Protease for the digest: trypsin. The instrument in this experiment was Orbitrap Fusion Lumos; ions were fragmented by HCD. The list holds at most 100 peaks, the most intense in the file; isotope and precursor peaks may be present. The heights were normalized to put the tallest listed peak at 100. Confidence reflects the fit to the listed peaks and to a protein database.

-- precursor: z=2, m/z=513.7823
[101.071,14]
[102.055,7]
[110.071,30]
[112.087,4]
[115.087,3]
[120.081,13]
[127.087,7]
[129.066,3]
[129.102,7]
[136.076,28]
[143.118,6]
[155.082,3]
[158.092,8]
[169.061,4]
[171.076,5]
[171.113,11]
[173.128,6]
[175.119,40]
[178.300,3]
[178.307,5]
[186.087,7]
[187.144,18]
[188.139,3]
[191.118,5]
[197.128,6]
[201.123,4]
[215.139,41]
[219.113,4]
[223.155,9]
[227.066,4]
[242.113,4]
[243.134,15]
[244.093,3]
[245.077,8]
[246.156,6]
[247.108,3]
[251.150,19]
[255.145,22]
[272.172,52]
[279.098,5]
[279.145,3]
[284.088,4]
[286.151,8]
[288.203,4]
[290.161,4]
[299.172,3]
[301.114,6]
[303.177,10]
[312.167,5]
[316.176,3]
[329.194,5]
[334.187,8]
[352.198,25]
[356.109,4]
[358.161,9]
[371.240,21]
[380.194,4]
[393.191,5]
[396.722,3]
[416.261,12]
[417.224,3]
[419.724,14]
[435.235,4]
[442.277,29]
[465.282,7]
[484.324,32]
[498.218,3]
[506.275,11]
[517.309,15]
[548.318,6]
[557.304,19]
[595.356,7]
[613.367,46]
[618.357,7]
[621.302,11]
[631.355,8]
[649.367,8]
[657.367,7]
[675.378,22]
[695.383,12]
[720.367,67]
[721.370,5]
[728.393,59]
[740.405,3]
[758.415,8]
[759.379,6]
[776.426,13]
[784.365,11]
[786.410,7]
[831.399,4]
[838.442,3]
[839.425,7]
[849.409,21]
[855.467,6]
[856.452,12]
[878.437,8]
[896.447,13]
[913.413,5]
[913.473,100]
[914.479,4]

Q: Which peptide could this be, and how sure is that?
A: IGQDELVPR
Probability: 0.99

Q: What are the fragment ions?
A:
m/z 101.071: immonium Q
m/z 102.055: immonium E
m/z 112.087: immonium R-NH3
m/z 143.118: a2+
m/z 158.092: y1-NH3+
m/z 171.113: b2+
m/z 175.119: y1+
m/z 255.145: y2-NH3+
m/z 272.172: y2+
m/z 299.172: b3+
m/z 301.114: internal GQD
m/z 358.161: internal DEL
m/z 371.240: y3+
m/z 419.724: y7-H2O++
m/z 484.324: y4+
m/z 595.356: y5-H2O+
m/z 613.367: y5+
m/z 728.393: y6+
m/z 838.442: y7-H2O+
m/z 839.425: y7-NH3+
m/z 856.452: y7+
m/z 896.447: y8-NH3+
m/z 913.473: y8+
m/z 914.479: y8+ isotope
Probably mixed in: LEYDIM(ox)AR, charge 2, m/z 513.75; its peaks: b2+ 243.134, y2+ 246.156, y3+ 393.191, y4+ 506.275, y5+ 621.302, y6+ 784.365, y7+ 913.413